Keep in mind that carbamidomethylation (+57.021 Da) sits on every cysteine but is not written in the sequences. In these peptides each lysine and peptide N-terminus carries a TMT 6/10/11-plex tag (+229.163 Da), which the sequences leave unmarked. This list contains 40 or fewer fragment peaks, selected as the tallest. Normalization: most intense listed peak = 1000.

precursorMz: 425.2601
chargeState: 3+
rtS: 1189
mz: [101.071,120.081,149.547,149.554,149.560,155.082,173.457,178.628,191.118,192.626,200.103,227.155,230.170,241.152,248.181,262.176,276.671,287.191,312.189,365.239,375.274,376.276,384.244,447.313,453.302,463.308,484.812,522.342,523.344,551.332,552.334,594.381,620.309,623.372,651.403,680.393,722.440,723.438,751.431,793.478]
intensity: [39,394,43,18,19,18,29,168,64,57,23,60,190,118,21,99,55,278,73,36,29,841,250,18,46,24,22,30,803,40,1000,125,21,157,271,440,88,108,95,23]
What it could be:
- GPPAAGAFK - 0.99
Mods: only the fixed ones
Matched intensity: 84%
Cleavages seen: 8 of 8
Source protein: Parkin coregulated gene protein (PACRG, Q96M98)
Position in protein: 55-63
Annotation: 376.276 y1 +K, 523.344 y2 +F, 262.176 y2++, 594.381 y3 +A, 651.403 y4 +G, 722.440 y5 +A, 793.478 y6 +A, 287.191 b1 +G, 384.244 b2 +P, 552.334 b4 +PA, 623.372 b5 +A, 680.393 b6 +G, 751.431 b7 +A, 453.302 a3, 723.438 a7, 200.103 int. AAG, 120.081 Imm-F, 230.170 intact tag

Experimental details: Species of origin: Homo sapiens. Recorded for this sample: material: sperm from semen; clinical group: normal. The proteins underwent trypsin digestion. The mass spectrometer used was Orbitrap Fusion, with HCD as the fragmentation method.